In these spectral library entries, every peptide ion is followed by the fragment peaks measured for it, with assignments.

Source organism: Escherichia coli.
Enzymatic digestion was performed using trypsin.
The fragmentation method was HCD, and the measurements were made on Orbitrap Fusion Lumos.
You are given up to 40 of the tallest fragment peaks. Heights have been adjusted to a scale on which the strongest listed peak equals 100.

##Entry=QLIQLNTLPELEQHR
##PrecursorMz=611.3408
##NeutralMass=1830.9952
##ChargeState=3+
#mass,Abundance [%],Annotation
197.129,6.9,
214.156,12.5,a2
225.124,3.2,b2-NH3
227.103,4.2,internal-PE
242.151,17.6,b2
310.214,4.2,
329.183,3.3,internal-LNT
338.209,7.3,b3-NH3
355.235,7.2,b3
388.228,3.7,
397.233,9.2,
406.239,3.4,
440.238,4.0,y3
454.735,35.0,y7++
466.268,7.0,b4-NH3
487.262,3.1,
487.596,3.1,
493.266,4.7,y12+++
511.277,4.3,y8++
530.960,7.6,y13+++
561.801,3.8,y9++
569.281,5.7,y4
579.352,3.7,b5-NH3
605.338,63.7,p-H2O+++
605.672,83.9,p-NH3+++
618.822,15.3,y10++
675.364,21.5,y11++
682.365,8.8,y5
730.389,3.9,y12-H2O++
730.883,10.3,y12-NH3++
739.394,18.5,y12++
775.448,4.2,
793.459,13.9,b7-H2O
795.936,19.2,y13++
811.408,5.9,y6
811.470,5.6,b7
906.543,5.8,b8-H2O
908.461,100.0,y7
1021.545,3.9,y8
1236.636,3.1,y10
Chance of being right: 99%

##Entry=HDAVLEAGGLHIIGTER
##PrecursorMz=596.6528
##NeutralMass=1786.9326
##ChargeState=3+
#mass,Abundance [%],Annotation
175.119,19.0,y1
178.284,16.1,
178.290,22.6,
181.109,10.0,
253.094,92.4,b2
286.141,11.3,internal-DAV
306.121,13.2,b3-H2O
324.131,21.6,b3
413.234,54.6,y7++
423.200,30.7,b4
462.232,42.8,y4
469.776,8.3,y8++
526.798,11.8,y10++
536.284,14.5,b5
550.780,97.8,b11++
562.316,41.4,y11++
566.597,7.2,
575.317,100.0,y5
590.650,49.6,p-H2O+++
593.324,7.3,
607.322,39.4,b12++
617.832,7.9,y12-H2O++
626.838,20.2,y12++
663.864,20.8,b13++
665.327,22.0,b6
683.380,69.0,y13++
688.401,81.8,y6
732.915,37.0,y14++
768.433,73.1,y15++
825.460,57.2,y7
825.946,87.5,y16++
850.407,38.4,b9
935.497,13.1,a10
938.544,7.2,y8
963.492,63.1,b10
995.566,12.3,y9
1052.587,31.3,y10
1123.624,27.7,y11
1252.667,18.2,y12
1365.751,14.8,y13
Chance of being right: 99%

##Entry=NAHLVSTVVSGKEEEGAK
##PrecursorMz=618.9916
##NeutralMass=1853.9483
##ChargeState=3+
#mass,Abundance [%],Annotation
158.093,7.4,a2
178.284,8.8,
178.289,35.8,
186.088,6.2,b2
200.140,10.7,y2-H2O
228.135,5.6,
251.151,8.1,internal-HL
275.172,7.7,y3
305.137,9.5,b3-H2O
323.147,23.3,b3
436.232,11.0,b4
467.730,21.5,y9++
517.264,16.3,y10++
533.259,5.8,y5
535.301,11.1,b5
551.296,6.3,
557.299,100.0,y16+++
580.978,11.0,y17+++
584.306,23.6,
601.640,6.2,
607.314,15.4,
609.315,5.6,
612.989,17.9,p-H2O+++
613.318,53.2,p-NH3+++
660.838,13.4,y13++
662.301,10.2,y6
687.360,6.4,
705.371,15.8,b7-H2O
710.373,42.9,y14++
723.382,11.1,b7
766.916,45.6,y15++
790.398,8.4,y7
804.439,22.6,b8-H2O
814.411,8.8,
822.450,14.4,b8
835.445,26.8,y16++
847.419,19.6,y8
921.520,8.2,b9
934.451,56.0,y9
1033.519,25.0,y10
Chance of being right: 99%

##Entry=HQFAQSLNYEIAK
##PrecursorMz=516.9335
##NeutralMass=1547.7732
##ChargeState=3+
#mass,Abundance [%],Annotation
173.129,5.5,
201.088,6.1,
218.151,7.6,y2
242.620,4.9,b4++
246.182,14.3,
266.126,10.4,b2
272.125,39.2,
278.114,5.6,internal-NY
306.649,11.5,b5++
317.220,23.7,
331.235,8.7,y3
341.160,26.5,b6-H2O++
343.199,20.3,
350.165,14.4,b6++
369.196,4.9,y6++
371.194,22.0,
375.192,5.5,
383.705,7.8,
397.702,12.3,b7-H2O++
407.158,8.4,internal-NYE
413.195,17.3,b3
425.739,5.0,y7++
460.279,10.6,y4
484.233,32.0,b4
501.259,12.2,
505.255,7.7,
505.589,9.1,
510.931,18.5,p-H2O+++
520.242,4.4,internal-LNYE
612.291,25.7,b5
623.342,28.1,y5
681.313,33.3,b6-H2O
699.323,43.1,b6
720.359,9.0,y6-NH3
737.386,100.0,y6
748.354,6.8,
812.408,4.5,b7
850.470,17.0,y7
926.450,4.5,b8
937.502,30.6,y8
Chance of being right: 99%

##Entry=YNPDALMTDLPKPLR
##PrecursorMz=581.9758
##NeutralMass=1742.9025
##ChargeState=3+
#mass,Abundance [%],Annotation
178.287,2.2,
213.088,2.4,internal-PD
217.065,2.3,
233.093,8.4,
250.120,4.4,a2
261.088,8.8,b2-NH3
262.087,6.5,
278.115,25.9,b2
284.125,4.6,internal-PDA
299.173,2.0,
375.171,5.8,b3
385.257,2.9,y3
397.210,2.5,internal-PDAL
489.608,41.8,y13+++
516.272,2.1,
535.788,2.4,
535.807,4.8,y9++
560.305,5.7,
575.964,6.3,
576.299,10.7,p-NH3+++
590.335,2.3,
592.350,5.2,y10++
592.831,2.1,
610.406,7.0,y5
627.868,7.8,y11++
684.871,16.9,
723.491,4.1,y6
733.908,100.0,y13++
740.376,2.1,
741.414,5.0,
744.326,2.6,
749.846,2.1,
790.929,2.3,y14++
815.366,2.7,
828.442,2.2,
838.517,2.5,y7
891.438,3.7,
939.565,6.3,y8
957.485,3.4,
1070.605,4.6,y9
Chance of being right: 99%